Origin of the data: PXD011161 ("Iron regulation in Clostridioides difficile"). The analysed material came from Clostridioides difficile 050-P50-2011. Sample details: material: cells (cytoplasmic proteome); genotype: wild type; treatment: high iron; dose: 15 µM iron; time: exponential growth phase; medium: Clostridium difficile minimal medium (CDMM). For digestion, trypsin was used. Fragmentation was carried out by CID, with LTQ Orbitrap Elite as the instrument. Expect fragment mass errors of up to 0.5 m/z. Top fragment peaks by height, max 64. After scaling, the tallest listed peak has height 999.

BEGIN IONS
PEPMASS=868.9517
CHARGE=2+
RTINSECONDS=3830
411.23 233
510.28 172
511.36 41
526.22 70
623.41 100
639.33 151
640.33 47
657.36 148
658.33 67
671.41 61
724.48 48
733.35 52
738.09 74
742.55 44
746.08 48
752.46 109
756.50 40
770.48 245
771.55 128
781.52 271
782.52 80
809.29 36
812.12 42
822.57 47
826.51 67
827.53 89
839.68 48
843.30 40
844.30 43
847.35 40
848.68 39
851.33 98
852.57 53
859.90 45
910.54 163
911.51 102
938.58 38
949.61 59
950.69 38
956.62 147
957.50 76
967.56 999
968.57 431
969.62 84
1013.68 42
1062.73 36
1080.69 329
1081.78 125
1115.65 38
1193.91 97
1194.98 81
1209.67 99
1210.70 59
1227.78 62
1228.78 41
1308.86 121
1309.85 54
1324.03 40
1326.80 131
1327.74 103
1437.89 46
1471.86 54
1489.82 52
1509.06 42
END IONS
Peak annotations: y3 +YTK at 411.23 | y4 +V at 510.28 | y5 +I at 623.41 | y6 +T at 724.48 | y7 +G at 781.52 | y8 +E at 910.54 | y9 +G at 967.56 | y10 +I at 1080.69 | y11 +L at 1193.91 | y13 +DE at 1437.89 | b6 at 657.36 | b7 +I at 770.48 | b8 +G at 827.53 | b9 +E at 956.62 | b10 +G at 1013.68 | b12 +TI at 1227.78 | b13 +V at 1326.80 | b14 +Y at 1489.82 | y9-H2O at 949.61 | y10-H2O at 1062.73 | b5-H2O at 526.22 | b6-H2O at 639.33 | b7-H2O at 752.46 | b9-H2O at 938.58 | b12-H2O at 1209.67 | b13-H2O at 1308.86 | b14-H2O at 1471.86 | a7 at 742.55 | y4 13C at 511.36 | b6 13C at 658.33 | b7 13C at 771.55 | y7 13C at 782.52 | y8 13C at 911.51 | y9-H2O 13C at 950.69 | b9 13C at 957.50 | y9 13C at 968.57 | y10 13C at 1081.78 | y11 13C at 1194.98 | b12-H2O 13C at 1210.70 | b12 13C at 1228.78 | b13-H2O 13C at 1309.85 | b13 13C at 1327.74
Candidate: EVADELIGEGTIVYTK [99%]
Modifications: none; Elemental formula: C77H125N17O28; Precursor error: +0.5 ppm; Share of listed intensity explained: 83%; Bond coverage: 11 of 15; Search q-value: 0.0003; Order not fixed by the main ion series: E1-A3, D4-E5, T15-K16